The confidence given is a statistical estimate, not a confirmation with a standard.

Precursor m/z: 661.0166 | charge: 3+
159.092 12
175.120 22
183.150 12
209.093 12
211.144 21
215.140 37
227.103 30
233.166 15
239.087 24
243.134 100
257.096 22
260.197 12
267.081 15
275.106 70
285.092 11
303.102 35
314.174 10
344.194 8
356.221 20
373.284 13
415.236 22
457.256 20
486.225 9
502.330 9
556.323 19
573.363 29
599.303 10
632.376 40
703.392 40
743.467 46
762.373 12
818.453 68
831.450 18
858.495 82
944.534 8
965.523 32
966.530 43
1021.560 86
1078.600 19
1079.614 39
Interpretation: TGGGVGFTFVNLQFVNAPR
Confidence in the match: highly likely, 90%
Molecular formula: C91H137N25O25
Theoretical neutral mass: 1980.0217 Da
Error: +3.1 ppm
Share of listed intensity explained: 11%
Bond coverage: 6 of 18
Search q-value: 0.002
Observed mass: 1980.028 Da
Order taken from the database: T1-N11, N16-P18
Assignments:
159.092 12 ?
175.120 22 y1
183.150 12 ?
209.093 12 ?
211.144 21 ?
215.140 37 ?
227.103 30 ?
233.166 15 ?
239.087 24 ?
243.134 100 ?
257.096 22 ?
260.197 12 ?
267.081 15 ?
275.106 70 ?
285.092 11 ?
303.102 35 ?
314.174 10 ?
344.194 8 ?
356.221 20 ?
373.284 13 ?
415.236 22 ?
457.256 20 y4
486.225 9 ?
502.330 9 ?
556.323 19 y5
573.363 29 ?
599.303 10 ?
632.376 40 ?
703.392 40 y6
743.467 46 ?
762.373 12 ?
818.453 68 ?
831.450 18 y7
858.495 82 ?
944.534 8 y8
965.523 32 ?
966.530 43 ?
1021.560 86 ?
1078.600 19 ?
1079.614 39 ?

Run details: Species: Bombyx mori. Experimental condition: material: whole animal; time: pupa, day 3 post-pupation; stage: pupa. Cleaved with trypsin. Fragmentation: HCD; instrument: Orbitrap Exploris 480.